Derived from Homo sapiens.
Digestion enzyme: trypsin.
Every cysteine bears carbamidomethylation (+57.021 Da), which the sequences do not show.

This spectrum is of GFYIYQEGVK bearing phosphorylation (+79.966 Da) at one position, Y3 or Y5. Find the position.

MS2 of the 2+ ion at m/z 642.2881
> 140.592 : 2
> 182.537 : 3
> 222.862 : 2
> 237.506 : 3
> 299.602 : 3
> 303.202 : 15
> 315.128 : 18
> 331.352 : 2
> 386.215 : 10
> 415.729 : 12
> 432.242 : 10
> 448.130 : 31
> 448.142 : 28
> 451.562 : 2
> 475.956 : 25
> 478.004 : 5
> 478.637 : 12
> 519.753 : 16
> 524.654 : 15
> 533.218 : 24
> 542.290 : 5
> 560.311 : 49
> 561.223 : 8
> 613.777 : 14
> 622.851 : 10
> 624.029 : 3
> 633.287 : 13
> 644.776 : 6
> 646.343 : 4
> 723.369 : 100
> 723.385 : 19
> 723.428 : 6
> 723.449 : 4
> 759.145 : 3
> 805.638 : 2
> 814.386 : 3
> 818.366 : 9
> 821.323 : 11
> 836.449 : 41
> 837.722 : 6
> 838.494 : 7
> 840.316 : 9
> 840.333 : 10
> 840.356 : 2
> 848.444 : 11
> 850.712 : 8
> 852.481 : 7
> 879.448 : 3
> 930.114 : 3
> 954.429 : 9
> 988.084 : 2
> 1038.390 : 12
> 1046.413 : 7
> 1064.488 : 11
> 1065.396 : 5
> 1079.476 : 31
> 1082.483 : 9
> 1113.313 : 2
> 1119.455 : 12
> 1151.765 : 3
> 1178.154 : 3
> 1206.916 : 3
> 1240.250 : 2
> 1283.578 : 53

Assigned site Y3: GFY(ph)IYQEGVK. Judged by b3 at 448.130, y6 at 723.369 and y7 at 836.449, the fit is to Y3 and not to Y5.

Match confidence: 99%
Ion assignments: 303.202 = y3, 432.242 = y4, 560.311 = y5, 723.369 = y6, 836.449 = y7, 1079.476 = y8, 613.777 = y9^2, 448.130 = b3, 1038.390 = b8, 542.290 = y5-H2O, 1119.455 = b9-H2O, 633.287 = precursor-H2O^2, 315.128 = internal QEG